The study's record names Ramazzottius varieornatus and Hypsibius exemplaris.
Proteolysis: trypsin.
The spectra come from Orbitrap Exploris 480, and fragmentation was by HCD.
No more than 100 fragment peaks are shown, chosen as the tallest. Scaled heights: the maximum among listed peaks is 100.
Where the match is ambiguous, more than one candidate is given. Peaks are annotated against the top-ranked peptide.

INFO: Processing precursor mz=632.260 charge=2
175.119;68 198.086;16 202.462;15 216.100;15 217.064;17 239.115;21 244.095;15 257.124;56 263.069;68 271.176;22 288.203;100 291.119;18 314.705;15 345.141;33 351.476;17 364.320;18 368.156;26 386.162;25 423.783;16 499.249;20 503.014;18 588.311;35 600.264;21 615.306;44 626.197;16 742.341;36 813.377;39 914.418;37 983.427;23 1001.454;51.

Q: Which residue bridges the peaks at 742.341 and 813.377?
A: Subtraction gives 71.036, which matches the residue mass of alanine (A) (71.037).

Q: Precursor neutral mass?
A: Neutral mass: 1262.505 Da; formula: (m/z − 1.00728) × 2.

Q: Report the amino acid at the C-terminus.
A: Threonine, symbol T.

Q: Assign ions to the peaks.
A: 257.124 [y2 +HT], 386.162 [y3 +E], 499.249 [y4 +L], 742.341 [y6 +NE], 813.377 [y7 +A], 914.418 [y8 +T], 1001.454 [y9 +S], 263.069 [b2 +M[Oxidation]D], 239.115 [y2-H2O], 368.156 [y3-H2O], 983.427 [y9-H2O], 600.264 [prec-CH4SO++], 244.095 [int NE]

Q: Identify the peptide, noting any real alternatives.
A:
#1 M[Oxidation]DSTANELEHT 0.99

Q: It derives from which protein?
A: Protein disulfide-isomerase (RvY_09797-1, A0A1D1VIF5, Ramazzottius varieornatus), residues 426 to 436 (shared; other genes: 1).

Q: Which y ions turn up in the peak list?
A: y2, y3, y4, y6, y7, y8 and y9.